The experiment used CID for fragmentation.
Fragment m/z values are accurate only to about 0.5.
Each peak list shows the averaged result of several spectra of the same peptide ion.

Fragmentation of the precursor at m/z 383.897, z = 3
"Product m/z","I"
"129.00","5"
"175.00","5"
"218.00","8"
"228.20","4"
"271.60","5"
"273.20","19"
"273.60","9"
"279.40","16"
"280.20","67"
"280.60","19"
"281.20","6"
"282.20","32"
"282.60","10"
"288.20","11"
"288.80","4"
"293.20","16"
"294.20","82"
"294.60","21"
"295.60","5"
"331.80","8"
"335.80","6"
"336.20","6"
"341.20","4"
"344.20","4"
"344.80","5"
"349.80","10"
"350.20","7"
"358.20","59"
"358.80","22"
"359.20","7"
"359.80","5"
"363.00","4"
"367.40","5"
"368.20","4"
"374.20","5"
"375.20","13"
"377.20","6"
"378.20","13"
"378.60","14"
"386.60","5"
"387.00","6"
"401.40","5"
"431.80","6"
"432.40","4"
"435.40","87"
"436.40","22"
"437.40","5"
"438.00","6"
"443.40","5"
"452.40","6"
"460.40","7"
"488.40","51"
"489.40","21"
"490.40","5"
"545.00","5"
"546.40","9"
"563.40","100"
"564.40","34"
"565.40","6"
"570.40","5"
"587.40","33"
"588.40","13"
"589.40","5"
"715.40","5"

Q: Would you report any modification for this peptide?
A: None to report.

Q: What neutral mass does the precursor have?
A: Result 1148.669 Da; calc: (m/z − 1.00728) × 3.

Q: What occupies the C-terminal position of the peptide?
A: That is arginine (R).

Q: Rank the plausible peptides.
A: FVQLVQFLR (prob. 0.99)

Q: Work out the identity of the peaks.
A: y4²⁺ 282.20, y2 288.20, b5²⁺ 294.20, y5²⁺ 331.80, b6²⁺ 358.20, b3 375.20, precursor-H2O³⁺ 378.20, y3 435.40, y3 iso1 436.40, y7²⁺ 452.40, b4 or b8²⁺ 488.40, y4-NH3 546.40, y4 563.40, y4 iso1 564.40, b5 587.40, b5 iso1 588.40, b6 715.40

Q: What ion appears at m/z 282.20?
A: The signal at m/z 282.20 is annotated y4²⁺: the last 4 residues (QFLR), charge 2+.

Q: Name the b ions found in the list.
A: b3, b5 and b6.

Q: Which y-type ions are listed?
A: y2, y3, y4, y5 and y7.